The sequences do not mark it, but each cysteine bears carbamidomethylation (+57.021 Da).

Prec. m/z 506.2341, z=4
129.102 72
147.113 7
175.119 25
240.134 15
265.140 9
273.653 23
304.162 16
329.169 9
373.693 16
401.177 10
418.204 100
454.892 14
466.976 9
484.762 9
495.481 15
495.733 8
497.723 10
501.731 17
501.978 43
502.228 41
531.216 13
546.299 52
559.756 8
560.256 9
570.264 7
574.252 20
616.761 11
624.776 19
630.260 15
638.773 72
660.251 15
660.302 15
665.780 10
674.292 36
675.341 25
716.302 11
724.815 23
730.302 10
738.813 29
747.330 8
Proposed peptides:
  [+43.0058]-DRSEEERTTEAEKNER, 99%
Molecular formula: C77H128N28O36
Theoretical neutral mass: 2020.9046 Da
Mass error: +1.3 ppm
Intensity explained: 69%
Protein's organism: Homo sapiens
Precursor neutral mass: 2020.907 Da
Fragment annotation: 175.12 is y1, 265.14 is y4-NH3++, 273.65 is y4++, 304.16 is y2, 329.17 is y5-H2O++, 373.69 is y6++, 401.18 is y3-NH3, 418.20 is y3, 454.89 is y11+++, 501.73 is precursor-H2O++++, 501.98 is precursor-NH3++++, 502.23 is int. RSEE, 531.22 is b4, 546.30 is y4, 574.25 is b9++, 630.26 is b10-NH3++, 638.77 is b10++, 665.78 is b11-NH3++, 674.29 is b11++, 675.34 is y5, 730.30 is b12-NH3++, 738.81 is b12++

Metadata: The biological source of the sample is Homo sapiens. Recorded for this sample: clinical group: histologically normal; time: adult; material: natural killer cells; extract: basic reversed-phase peptide fractionation; method: basic reversed-phase fractionation, LTQ Orbitrap Elite; fraction: 06. The protease used was trypsin. Note that fragmentation was by HCD.